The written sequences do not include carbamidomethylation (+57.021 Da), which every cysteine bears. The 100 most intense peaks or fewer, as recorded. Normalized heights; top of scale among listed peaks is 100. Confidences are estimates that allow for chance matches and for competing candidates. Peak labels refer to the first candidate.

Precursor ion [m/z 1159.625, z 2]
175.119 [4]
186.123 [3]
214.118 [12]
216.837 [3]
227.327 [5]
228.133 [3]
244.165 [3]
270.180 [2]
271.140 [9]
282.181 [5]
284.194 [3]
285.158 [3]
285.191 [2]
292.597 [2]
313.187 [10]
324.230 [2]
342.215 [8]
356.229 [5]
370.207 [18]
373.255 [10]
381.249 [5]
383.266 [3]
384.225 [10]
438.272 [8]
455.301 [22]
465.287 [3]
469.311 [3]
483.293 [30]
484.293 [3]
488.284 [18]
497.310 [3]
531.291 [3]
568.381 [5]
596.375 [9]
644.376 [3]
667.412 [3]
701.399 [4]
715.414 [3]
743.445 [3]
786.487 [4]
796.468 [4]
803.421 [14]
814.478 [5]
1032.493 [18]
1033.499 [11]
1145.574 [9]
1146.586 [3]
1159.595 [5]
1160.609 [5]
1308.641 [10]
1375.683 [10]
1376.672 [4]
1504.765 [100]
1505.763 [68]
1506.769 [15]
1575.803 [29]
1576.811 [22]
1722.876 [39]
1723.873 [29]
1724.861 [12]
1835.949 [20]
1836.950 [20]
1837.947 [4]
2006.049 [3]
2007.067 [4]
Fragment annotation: 175.119 is y(1), 373.255 is y(3), 488.284 is y(4), 803.421 is y(7), 1032.493 is y(10), 1145.574 is y(11), 1308.641 is y(12), 1504.765 is y(14), 1575.803 is y(15), 1722.876 is y(16), 1835.949 is y(17), 2006.049 is y(19), 214.118 is b(3), 313.187 is b(4), 370.207 is b(5), 483.293 is b(6), 596.375 is b(7), 743.445 is b(8), 814.478 is b(9), 356.229 is y(3)-NH3, 465.287 is b(6)-H2O, 796.468 is b(9)-H2O, 186.123 is a(3), 285.191 is a(4), 342.215 is a(5), 568.381 is a(7), 786.487 is a(9), 228.133 is int. LGG, 270.180 is int. VGI, 284.194 is int. GII, 383.266 is int. VGII, 484.293 is b(6) isotope, 1033.499 is y(10) isotope, 1146.586 is y(11) isotope, 1505.763 is y(14) isotope, 1506.769 is y(14) 2nd isotope, 1576.811 is y(15) isotope, 1723.873 is y(16) isotope, 1836.950 is y(17) isotope, 1837.947 is y(17) 2nd isotope, 2007.067 is y(19) isotope
Top candidate: GGVVGIIFAPVYLGGDTVDDVVR (high)
Elemental formula: C106H168N26O32
Monoisotopic mass: 2317.2318 Da
Bond coverage: 14 of 22
Protein match: Peptidase, M19 (Membrane dipeptidase) family (MXAN_3273, Q1D7A1)
Position in protein: 262-284

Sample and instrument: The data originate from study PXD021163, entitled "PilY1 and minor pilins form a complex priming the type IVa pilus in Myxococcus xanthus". This sample is of Myxococcus xanthus DK 1622 origin. Conditions of this sample: strain: DK1622 derivative. Digestion was done with trypsin. Data acquired on Q Exactive.